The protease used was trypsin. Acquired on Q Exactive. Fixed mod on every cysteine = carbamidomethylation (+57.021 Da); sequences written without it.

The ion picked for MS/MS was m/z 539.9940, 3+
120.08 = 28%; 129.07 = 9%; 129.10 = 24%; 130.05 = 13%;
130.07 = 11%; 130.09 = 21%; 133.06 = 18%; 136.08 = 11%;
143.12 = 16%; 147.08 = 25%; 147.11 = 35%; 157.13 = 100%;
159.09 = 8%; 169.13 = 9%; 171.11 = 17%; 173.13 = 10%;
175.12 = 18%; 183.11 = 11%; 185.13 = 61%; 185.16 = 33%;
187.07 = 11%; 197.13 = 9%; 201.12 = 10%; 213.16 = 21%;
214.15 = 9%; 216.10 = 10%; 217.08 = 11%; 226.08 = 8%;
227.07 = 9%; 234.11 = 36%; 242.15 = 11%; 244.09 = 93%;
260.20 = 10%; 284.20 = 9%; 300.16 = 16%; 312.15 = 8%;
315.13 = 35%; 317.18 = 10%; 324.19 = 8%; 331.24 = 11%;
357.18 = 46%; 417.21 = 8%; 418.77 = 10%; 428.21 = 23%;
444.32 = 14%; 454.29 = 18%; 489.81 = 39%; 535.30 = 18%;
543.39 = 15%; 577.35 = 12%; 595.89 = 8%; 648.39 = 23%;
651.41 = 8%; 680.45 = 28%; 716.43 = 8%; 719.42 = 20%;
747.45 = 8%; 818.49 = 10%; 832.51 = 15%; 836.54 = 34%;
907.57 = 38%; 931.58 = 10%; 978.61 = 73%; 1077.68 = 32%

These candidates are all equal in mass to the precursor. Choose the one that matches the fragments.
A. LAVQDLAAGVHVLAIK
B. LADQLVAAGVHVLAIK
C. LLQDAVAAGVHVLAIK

B

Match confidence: very high, 99%
Peaks accounted for:
157.13: a2
244.09: DQ internal
978.61: y10
185.13: b2
357.18: DQL internal
489.81: y10++
907.57: y9
147.11: y1
315.13: ADQ internal
836.54: y8
185.16: LV-CO internal
1077.68: y11
680.45: y6
129.10: y1-H2O
428.21: b4
213.16: LV internal
130.09: y1-NH3
454.29: y9++
171.11: VA internal
143.12: VA-CO internal
300.16: b3
543.39: y5
444.32: y4
187.07: AD internal
242.15: QL internal
331.24: y3
216.10: DQ-CO internal
418.77: y8++
260.20: y2
284.20: LVA internal
214.15: QL-CO internal
129.07: AG internal